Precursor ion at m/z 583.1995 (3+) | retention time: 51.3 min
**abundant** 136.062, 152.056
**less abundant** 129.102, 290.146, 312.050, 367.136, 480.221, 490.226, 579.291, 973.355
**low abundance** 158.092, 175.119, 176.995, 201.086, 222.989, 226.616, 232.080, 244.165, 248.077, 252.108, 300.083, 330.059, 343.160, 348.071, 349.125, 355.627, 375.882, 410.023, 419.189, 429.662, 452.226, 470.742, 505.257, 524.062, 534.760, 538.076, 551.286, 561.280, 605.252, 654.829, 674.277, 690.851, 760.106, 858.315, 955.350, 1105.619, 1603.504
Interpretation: HNDIVDS(ph)DS(ph)DAEDR [confident, 99%]
PTMs: phosphorylation on S7 and phosphorylation on S9
Molecular formula: C61H96N20O36P2
Calculated monoisotopic mass: 1746.5771 Da
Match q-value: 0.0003
Source protein: Nucleolar protein 14 (NOP14, P78316)
Measured neutral mass: 1746.577 Da
Residues the ladder does not order: H1-N2, D6-S9
Explained peaks: y1 at 175.119, y2 at 290.146, y3 at 419.189, y4 at 490.226, y5 at 605.252, b2 at 252.108, b3 at 367.136, b4 at 480.221, b5 at 579.291, y1-NH3 at 158.092, y6-H3PO4 at 674.277, b3-H2O at 349.125, b5-H2O at 561.280, a4 at 452.226, int NDI at 343.160

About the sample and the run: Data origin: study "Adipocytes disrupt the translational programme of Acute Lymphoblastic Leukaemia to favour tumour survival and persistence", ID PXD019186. The sample under study is from Homo sapiens. The study asks how bone marrow adipocytes change the signalling of acute lymphoblastic leukaemia cells. Nalm-6 cells were co-cultured with 3T3-L1 adipocytes or pre-adipocytes for 24 or 72 h, then profiled by label-free phosphoproteomics. There were two biological replicates per condition, each injected twice. The peptides come from proteins digested with trypsin. The mass spectrometer used for acquisition was Q Exactive.